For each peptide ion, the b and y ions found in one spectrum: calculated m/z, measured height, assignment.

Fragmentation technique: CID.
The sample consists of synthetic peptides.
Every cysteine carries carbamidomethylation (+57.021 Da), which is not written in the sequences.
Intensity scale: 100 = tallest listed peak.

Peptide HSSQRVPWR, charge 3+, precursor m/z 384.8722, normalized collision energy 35
- 113.05 | 1 = b2++
- 175.12 | 4 = y1
- 181.10 | 1 = y2++
- 220.60 | 1 = b4++
- 225.10 | 5 = b2
- 229.63 | 1 = y3++
- 279.16 | 1 = y4++
- 298.65 | 6 = b5++
- 312.13 | 1 = b3
- 348.18 | 2 = b6++
- 357.21 | 1 = y5++
- 361.20 | 1 = y2
- 396.71 | 1 = b7++
- 421.24 | 2 = y6++
- 440.19 | 1 = b4
- 458.25 | 11 = y3
- 464.76 | 27 = y7++
- 489.75 | 6 = b8++
- 508.28 | 100 = y8++
- 557.32 | 4 = y4
- 596.29 | 1 = b5
- 695.36 | 1 = b6
- 713.42 | 1 = y5
- 792.41 | 1 = b7
- 841.48 | 1 = y6

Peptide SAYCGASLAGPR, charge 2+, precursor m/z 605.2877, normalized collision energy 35
- 175.12 | 1 = y1
- 272.17 | 6 = y2
- 300.68 | 1 = y6++
- 322.14 | 8 = b3
- 329.19 | 46 = y3
- 400.23 | 27 = y4
- 444.72 | 9 = y9++
- 482.17 | 16 = b4
- 513.31 | 12 = y5
- 526.25 | 100 = y10++
- 539.19 | 5 = b5
- 561.77 | 2 = y11++
- 600.35 | 27 = y6
- 610.23 | 2 = b6
- 671.38 | 9 = y7
- 697.26 | 5 = b7
- 728.40 | 48 = y8
- 810.35 | 10 = b8
- 881.38 | 29 = b9
- 888.44 | 35 = y9
- 938.40 | 6 = b10
- 1035.46 | 1 = b11
- 1051.50 | 6 = y10

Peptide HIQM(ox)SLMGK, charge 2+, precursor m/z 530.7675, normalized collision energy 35
- 204.13 | 11 = y2
- 251.15 | 58 = b2
- 268.15 | 1 = y5++
- 307.14 | 2 = b5++
- 335.17 | 15 = y3
- 363.68 | 3 = b6++
- 379.21 | 6 = b3
- 429.20 | 3 = b7++
- 448.26 | 4 = y4
- 457.71 | 5 = b8++
- 462.24 | 8 = y8++
- 526.24 | 1 = b4
- 535.29 | 1 = y5
- 613.28 | 3 = b5
- 682.33 | 18 = y6
- 726.36 | 14 = b6
- 810.38 | 100 = y7
- 857.40 | 20 = b7
- 914.42 | 24 = b8
- 923.47 | 36 = y8

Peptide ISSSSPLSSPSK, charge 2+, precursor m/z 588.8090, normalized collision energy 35
- 201.12 | 17 = b2
- 234.14 | 2 = y2
- 288.16 | 1 = b3
- 331.20 | 27 = y3
- 358.20 | 4 = y7++
- 375.19 | 3 = b4
- 401.72 | 3 = y8++
- 418.23 | 21 = y4
- 445.23 | 3 = y9++
- 462.22 | 16 = b5
- 488.75 | 17 = y10++
- 505.26 | 15 = y5
- 532.27 | 15 = y11++
- 559.27 | 1 = b6
- 618.35 | 3 = y6
- 672.36 | 8 = b7
- 715.40 | 97 = y7
- 759.39 | 5 = b8
- 802.43 | 37 = y8
- 846.42 | 16 = b9
- 889.46 | 24 = y9
- 943.47 | 1 = b10
- 976.49 | 100 = y10
- 1030.51 | 6 = b11
- 1063.53 | 26 = y11